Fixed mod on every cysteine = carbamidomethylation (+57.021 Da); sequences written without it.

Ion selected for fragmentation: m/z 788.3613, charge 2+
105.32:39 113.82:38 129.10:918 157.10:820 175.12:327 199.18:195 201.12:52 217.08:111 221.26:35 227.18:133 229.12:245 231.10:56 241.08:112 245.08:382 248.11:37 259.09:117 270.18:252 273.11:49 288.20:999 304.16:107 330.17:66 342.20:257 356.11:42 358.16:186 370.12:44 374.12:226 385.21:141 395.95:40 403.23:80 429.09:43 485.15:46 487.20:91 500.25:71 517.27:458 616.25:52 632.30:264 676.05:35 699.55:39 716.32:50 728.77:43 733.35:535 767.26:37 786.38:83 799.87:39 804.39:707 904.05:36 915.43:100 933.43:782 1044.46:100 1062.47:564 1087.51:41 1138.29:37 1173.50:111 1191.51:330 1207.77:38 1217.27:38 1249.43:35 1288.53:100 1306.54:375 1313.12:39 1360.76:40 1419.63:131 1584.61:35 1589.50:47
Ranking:
- (carb)-LLDEEEATDNDLR, 99%
PTMs: carbamylation on the N-terminus | Formula: C63H102N18O29 | Calculated monoisotopic mass: 1574.7060 Da | Precursor error: +1.3 ppm | Matched intensity: 83% | From protein: Programmed cell death 6-interacting protein (PDCD6IP, Q8WUM4) | Residues: 457-469 | Measured neutral mass: 1574.708 Da
Annotation: a1+ = 129.10; b1+ = 157.10; y1+ = 175.12; int. LD-CO = 201.12; int. TD = 217.08; int. LD = 229.12; int. EE-CO = 231.10; int. EE-H2O = 241.08; int. DE = 245.08; int. EE = 259.09; b2+ = 270.18; y2+ = 288.20; int. DEE-H2O = 356.11; int. LDE = 358.16; int. DEE = 374.12; b3+ = 385.21; y3+ = 403.23; int. LDEE = 487.20; y4-NH3+ = 500.25; y4+ = 517.27; y5+ = 632.30; y6-NH3+ = 716.32; y6+ = 733.35; y7+ = 804.39; y8-H2O+ = 915.43; y8+ = 933.43; y9-H2O+ = 1044.46; y9+ = 1062.47; y10+ = 1191.51; b11+ = 1288.53; y11+ = 1306.54; y12+ = 1419.63

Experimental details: The sample analysed here came from Homo sapiens. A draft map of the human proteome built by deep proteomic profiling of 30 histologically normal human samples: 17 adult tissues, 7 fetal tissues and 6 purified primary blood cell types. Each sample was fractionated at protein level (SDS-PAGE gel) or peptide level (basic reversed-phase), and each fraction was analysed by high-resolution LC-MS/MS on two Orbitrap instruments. Sample conditions: clinical group: histologically normal; time: adult; material: adrenal gland; extract: basic reversed-phase peptide fractionation; method: basic reversed-phase fractionation, LTQ Orbitrap Velos; fraction: 27. The proteins underwent trypsin digestion. The peptide ions were fragmented by HCD.